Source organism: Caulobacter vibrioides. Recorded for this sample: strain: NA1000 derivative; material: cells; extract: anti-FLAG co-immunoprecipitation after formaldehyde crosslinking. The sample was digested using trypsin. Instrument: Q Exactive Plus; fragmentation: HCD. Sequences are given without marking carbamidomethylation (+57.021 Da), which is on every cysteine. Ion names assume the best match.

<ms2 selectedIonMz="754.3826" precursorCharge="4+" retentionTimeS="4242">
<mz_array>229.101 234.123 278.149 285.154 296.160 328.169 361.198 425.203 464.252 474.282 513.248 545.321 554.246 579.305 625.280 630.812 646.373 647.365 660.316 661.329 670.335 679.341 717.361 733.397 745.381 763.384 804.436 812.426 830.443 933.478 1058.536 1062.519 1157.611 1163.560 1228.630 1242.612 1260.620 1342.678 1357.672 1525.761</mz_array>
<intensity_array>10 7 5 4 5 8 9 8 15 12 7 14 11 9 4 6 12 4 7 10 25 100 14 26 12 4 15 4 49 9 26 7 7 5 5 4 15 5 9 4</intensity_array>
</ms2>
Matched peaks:
* 361.20 = y2 +WR
* 474.28 = y3 +I
* 545.32 = y4 +A
* 646.37 = y5 +T
* 733.40 = y6 +S
* 804.44 = y7 +A
* 933.48 = y8 +E
* 1062.52 = y9 +E
* 1163.56 = y10 +T
* 1260.62 = y11 +P
* 630.81 = y11^2+
* 1357.67 = y12 +P
* 679.34 = y12^2+
* 1525.76 = y14 +PA
* 763.38 = y14^2+
* 717.36 = b7
* 830.44 = b8 +L
* 464.25 = b9^2+ +P
* 1058.54 = b10 +M
* 1157.61 = b11 +V
* 579.31 = b11^2+
* 1228.63 = b12 +A
* 1342.68 = b13 +N
* 745.38 = b14^2+ +F
* 1242.61 = y11-H2O
* 670.34 = y12-H2O^2+
* 812.43 = b8-H2O
* 229.10 = internal PM
* 278.15 = internal PPT-H2O
* 285.15 = internal VAN
* 296.16 = internal PPT
* 328.17 = internal PMV
* 425.20 = internal PPTE
* 513.25 = internal PMVAN
* 554.25 = internal PPTEE
* 625.28 = internal PPTEEA
* 660.32 = internal PMVANF
Possible sequences:
  KGMDTLALPMVANFPAPPTEEASTAIWR	0.99
PTMs: none
Chemical formula: C135H212N34O40S2
Calculated monoisotopic mass: 3013.5041 Da
Intensity explained: 96%
Backbone bonds with an ion: 19 of 27
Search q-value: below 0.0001
Source protein: Soluble lytic murein transglycosylase SdpA (sdpA, A0A0H3C7P1)
Organism: Caulobacter vibrioides
Observed mass: 3013.501 Da